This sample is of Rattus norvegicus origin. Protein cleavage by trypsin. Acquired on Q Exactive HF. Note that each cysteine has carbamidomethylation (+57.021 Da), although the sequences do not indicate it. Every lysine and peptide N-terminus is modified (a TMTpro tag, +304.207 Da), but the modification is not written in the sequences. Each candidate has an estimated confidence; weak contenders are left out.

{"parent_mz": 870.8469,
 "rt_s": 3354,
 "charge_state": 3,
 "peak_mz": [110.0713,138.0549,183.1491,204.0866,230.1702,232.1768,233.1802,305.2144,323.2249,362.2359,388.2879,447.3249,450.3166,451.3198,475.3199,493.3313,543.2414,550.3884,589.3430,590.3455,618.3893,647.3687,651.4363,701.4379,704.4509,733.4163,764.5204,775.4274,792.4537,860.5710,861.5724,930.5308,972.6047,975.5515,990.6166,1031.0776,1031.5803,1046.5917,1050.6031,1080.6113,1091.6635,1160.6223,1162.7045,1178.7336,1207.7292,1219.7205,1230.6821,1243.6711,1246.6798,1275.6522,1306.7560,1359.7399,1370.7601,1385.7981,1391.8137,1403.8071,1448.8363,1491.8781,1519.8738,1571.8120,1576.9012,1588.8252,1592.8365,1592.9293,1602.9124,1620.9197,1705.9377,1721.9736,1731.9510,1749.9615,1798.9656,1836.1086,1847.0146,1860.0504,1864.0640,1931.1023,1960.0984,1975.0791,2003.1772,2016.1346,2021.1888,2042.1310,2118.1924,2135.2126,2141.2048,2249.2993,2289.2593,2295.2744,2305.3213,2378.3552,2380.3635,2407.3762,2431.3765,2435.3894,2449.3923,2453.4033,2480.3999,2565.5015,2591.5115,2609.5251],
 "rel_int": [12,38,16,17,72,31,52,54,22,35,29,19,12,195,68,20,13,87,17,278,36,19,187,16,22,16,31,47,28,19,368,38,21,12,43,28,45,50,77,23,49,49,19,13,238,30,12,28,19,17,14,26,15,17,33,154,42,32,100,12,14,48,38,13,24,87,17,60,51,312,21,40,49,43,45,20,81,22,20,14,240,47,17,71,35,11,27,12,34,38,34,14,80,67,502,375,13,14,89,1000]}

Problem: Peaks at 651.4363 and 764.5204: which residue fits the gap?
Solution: Subtraction gives 113.0841, which matches the residue mass of leucine or isoleucine (L/I) (113.0841).

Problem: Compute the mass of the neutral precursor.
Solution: In daltons, 2609.519, from (m/z − 1.00728) × 3.

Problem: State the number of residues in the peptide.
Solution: Residue count: 17.

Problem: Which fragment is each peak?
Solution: cleaved tag = 305.2144, b1+ = 362.2359, a2+ = 447.3249, y1+ = 451.3198, b2+ = 475.3199, int. PSGATE = 543.2414, y2+ = 550.3884, b3+ = 590.3455, int. GQK = 618.3893, b4+ = 647.3687, y3+ = 651.4363, int. N[+0.9840]GQK = 733.4163, y4+ = 764.5204, b5+ = 775.4274, y5+ = 861.5724, y6-H2O+ = 972.6047, y6+ = 990.6166, b15++ = 1031.0776, b15++ isotope = 1031.5803, b16++ = 1080.6113, y7+ = 1091.6635, y8+ = 1162.7045, b6+ = 1207.7292, y9+ = 1219.7205, y10+ = 1306.7560, y11-H2O+ = 1385.7981, b8+ = 1391.8137, y11+ = 1403.8071, b9+ = 1448.8363, a10+ = 1491.8781, b10+ = 1519.8738, a11+ = 1592.9293, b11-H2O+ = 1602.9124, b11+ = 1620.9197, a12+ = 1721.9736, b12-H2O+ = 1731.9510, b12+ = 1749.9615, y12+ = 1836.1086, b13+ = 1847.0146, b14+ = 1960.0984, y14-H2O+ = 2003.1772, y14+ = 2021.1888, y15-H2O+ = 2118.1924, y16+ = 2249.2993

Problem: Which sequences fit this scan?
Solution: GLN[+0.9840]GQKPSGATEPITVK, probability 99%

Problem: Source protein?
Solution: ELAV-like protein 4 (Elavl4, O09032), residues 197 to 213.

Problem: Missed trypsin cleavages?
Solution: None.

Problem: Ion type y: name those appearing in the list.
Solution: y1, y2, y3, y4, y5, y6, y7, y8, y9, y10, y11, y12, y14 and y16.